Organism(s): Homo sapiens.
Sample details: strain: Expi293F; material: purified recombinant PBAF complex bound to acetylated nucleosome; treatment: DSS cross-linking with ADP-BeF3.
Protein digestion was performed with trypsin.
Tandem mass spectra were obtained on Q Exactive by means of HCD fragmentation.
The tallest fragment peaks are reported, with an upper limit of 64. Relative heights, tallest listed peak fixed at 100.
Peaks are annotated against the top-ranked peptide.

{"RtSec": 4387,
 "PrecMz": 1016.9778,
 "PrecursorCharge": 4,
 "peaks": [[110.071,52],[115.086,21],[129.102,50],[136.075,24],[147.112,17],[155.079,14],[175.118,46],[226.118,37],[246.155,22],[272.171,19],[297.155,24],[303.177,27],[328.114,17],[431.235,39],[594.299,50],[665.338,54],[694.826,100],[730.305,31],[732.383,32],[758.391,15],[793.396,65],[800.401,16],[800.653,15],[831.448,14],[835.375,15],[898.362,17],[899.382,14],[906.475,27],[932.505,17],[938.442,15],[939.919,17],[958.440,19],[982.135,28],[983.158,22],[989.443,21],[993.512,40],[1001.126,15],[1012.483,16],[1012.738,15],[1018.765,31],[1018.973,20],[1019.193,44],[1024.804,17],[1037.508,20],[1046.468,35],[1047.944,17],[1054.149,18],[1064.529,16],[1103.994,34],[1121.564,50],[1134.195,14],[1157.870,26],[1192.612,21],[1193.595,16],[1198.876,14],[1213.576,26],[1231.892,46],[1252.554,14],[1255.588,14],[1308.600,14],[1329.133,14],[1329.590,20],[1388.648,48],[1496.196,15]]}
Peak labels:
| m/z | ion |
|---|---|
| 175.118 | y1 |
| 303.177 | y2 |
| 431.235 | y3 |
| 594.299 | y4 |
| 665.338 | y5 |
| 793.396 | y6 |
| 906.475 | y7 |
| 993.512 | y8 |
| 1121.564 | y10 |
| 1192.612 | y11 |
| 898.362 | b15^2+ |
| 1103.994 | b19^2+ |
| 1308.600 | b23^2+ |
| 958.440 | b26^3+ |
| 1001.126 | b28^3+ |
| 1024.804 | b29^3+ |
| 1134.195 | b32^3+ |
| 1157.870 | b33^3+ |
| 1012.483 | prec-H2O^4+ |
| 1012.738 | prec-NH3^4+ |
| 226.118 | internal-PQ |
| 297.155 | internal-PQA |
| 110.071 | immonium H |
| 136.075 | immonium Y |
Best candidate: MQHHMQQMQQGNMGQIGQLPQALGAEAGASLQAYQQR
Est. probability: 0.90
Close rivals: nothing close
Modifications: none
Formula: C168H270N56O54S4
Precursor mass error: -4.1 ppm
From protein: Histone acetyltransferase p300 (EP300, Q09472)
Location: 2227-2263
Neutral mass: 4063.882 Da
Residues whose order the peaks leave open: M1-Q15, I16-L19, P20-L23, G24-E26